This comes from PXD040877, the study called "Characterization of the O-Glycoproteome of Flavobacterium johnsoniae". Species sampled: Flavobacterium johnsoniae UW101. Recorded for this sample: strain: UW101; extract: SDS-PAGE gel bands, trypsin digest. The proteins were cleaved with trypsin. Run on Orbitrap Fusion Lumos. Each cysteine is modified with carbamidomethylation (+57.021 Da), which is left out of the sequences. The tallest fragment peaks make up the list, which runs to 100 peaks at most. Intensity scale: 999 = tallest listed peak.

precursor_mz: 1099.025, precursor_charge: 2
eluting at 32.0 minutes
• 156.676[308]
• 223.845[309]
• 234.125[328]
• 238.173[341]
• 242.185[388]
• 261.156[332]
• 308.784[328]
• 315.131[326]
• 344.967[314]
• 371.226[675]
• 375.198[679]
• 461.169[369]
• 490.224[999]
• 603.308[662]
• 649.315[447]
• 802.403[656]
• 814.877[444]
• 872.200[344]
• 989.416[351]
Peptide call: LKEYDQAANSFQAQIDNNK, 90%
PTMs: none
Calculated mass: 2196.0447 Da
Explained intensity: 60%
Backbone bonds with an ion: 8 of 18
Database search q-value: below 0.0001
Residues whose order the peaks leave open: L1-K2, Y4-D5, Q6-Q12, A13-Q14, N18-K19
Assigned peaks:
b2	242.185
y2	261.156
int(DQA)	315.131
b3	371.226
y3	375.198
y4	490.224
y5	603.308
b5	649.315
y7	802.403